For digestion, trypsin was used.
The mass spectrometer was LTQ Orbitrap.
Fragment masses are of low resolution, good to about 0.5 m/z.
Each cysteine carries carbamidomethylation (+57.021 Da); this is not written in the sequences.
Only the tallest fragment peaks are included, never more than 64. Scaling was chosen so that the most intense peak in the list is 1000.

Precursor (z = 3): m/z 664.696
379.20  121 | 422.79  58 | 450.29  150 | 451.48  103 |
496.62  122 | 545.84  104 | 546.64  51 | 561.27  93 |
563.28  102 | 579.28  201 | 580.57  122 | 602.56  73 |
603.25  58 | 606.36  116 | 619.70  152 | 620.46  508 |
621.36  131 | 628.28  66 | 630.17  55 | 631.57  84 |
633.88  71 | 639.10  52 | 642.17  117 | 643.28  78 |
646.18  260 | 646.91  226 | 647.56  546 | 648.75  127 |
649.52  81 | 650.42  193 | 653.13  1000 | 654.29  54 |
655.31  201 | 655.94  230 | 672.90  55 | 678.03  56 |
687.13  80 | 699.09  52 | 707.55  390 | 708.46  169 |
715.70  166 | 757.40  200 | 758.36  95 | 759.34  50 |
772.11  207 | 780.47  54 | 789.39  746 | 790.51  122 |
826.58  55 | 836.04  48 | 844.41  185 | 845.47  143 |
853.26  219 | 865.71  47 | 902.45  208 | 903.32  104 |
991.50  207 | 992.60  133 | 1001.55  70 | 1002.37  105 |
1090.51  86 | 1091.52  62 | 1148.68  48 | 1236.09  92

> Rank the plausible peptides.
  TGEKYPLIVFSHGLGAFR [0.99]

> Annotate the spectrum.
b7 (789.39), y6 (620.46), y13^2+ (707.55), y15^2+ (853.26), b8 (902.45), y9 (991.50), b14^2+ (772.11), b5 (579.28), y7 (757.40), y8 (844.41), b13^2+ (715.70), y4 (450.29), y9 M+1 (992.60), y6 M+1 (621.36), b7 M+1 (790.51), y7^2+ (379.20), b8 M+1 (903.32), y10^2+ (545.84), y5 (563.28), y7 M+1 (758.36), b5-18 (561.27), y10 (1090.51), b12^2+ (687.13), y11^2+ (602.56), b9 (1001.55), y10 M+1 (1091.52), y8^2+ (422.79), y6-17 (603.25), b12-18^2+ (678.03), b16^2+ (836.04), b10 (1148.68)

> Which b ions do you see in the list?
b5, b7, b8, b9, b10, b12, b13, b14 and b16.